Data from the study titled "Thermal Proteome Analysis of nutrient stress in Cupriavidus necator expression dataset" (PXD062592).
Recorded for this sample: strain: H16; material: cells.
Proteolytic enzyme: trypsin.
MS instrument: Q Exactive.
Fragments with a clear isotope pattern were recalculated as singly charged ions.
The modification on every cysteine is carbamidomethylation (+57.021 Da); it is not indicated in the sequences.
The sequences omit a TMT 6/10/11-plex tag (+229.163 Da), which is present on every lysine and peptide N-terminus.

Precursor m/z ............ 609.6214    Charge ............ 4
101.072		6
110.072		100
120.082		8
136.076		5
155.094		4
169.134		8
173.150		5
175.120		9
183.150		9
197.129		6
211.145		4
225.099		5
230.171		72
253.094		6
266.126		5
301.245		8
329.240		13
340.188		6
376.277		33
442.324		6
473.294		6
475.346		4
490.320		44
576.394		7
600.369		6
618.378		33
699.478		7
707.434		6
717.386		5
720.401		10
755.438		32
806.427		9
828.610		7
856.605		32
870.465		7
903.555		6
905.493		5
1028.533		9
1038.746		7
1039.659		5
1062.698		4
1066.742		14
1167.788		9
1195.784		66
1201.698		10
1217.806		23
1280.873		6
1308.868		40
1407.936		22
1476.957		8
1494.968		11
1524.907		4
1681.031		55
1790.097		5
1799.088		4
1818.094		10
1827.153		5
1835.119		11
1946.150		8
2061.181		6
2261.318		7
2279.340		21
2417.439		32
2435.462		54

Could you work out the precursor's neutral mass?
First m/z − 1.00728, then × 4: 2434.456 Da.

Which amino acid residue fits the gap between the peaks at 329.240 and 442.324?
Here the gap is 113.084, a match for leucine or isoleucine (L/I) with its residue mass of 113.084.

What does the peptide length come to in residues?
The peptide is 16 residues long.

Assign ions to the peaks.
376.28 (y1+ +K); 490.32 (y2+ +N); 618.38 (y3+ +Q); 755.44 (y4+ +H); 870.47 (y5+ +D); 1028.53 (y7+ +SA); 329.24 (b1+ +V); 442.32 (b2+ +L); 856.61 (b4+ +GK); 1066.74 (b6+ +PI); 1195.78 (b7+ +E); 1308.87 (b8+ +I); 1407.94 (b9+ +V); 1494.97 (b10+ +S); 1681.03 (b12+ +AD); 1818.09 (b13+ +H); 1946.15 (b14+ +Q); 473.29 (y2-NH3+); 600.37 (y3-H2O+); 1476.96 (b10-H2O+); 301.25 (a1+); 828.61 (a4+); 1038.75 (a6+); 1167.79 (a7+); 1280.87 (a8+); 1790.10 (a13+); 2435.46 (prec+); 183.15 (internal-PI-CO); 211.15 (internal-PI); 225.10 (internal-DH-CO); 253.09 (internal-DH); 266.13 (internal-HQ); 340.19 (internal-PIE); 101.07 (imm(Q)); 110.07 (imm(H)); 230.17 (intact tag)

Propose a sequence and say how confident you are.
VLGKPIEIVSADHQNK
Probability: 99%

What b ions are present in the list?
b1, b2, b4, b6, b7, b8, b9, b10, b12, b13 and b14.

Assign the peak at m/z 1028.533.
The annotation at m/z 1028.533 is y7+, which stands for the last 7 residues (SADHQNK), charge 1+.

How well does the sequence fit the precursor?
Taking 609.6202 as the calculated m/z, the error equals +2.0 ppm.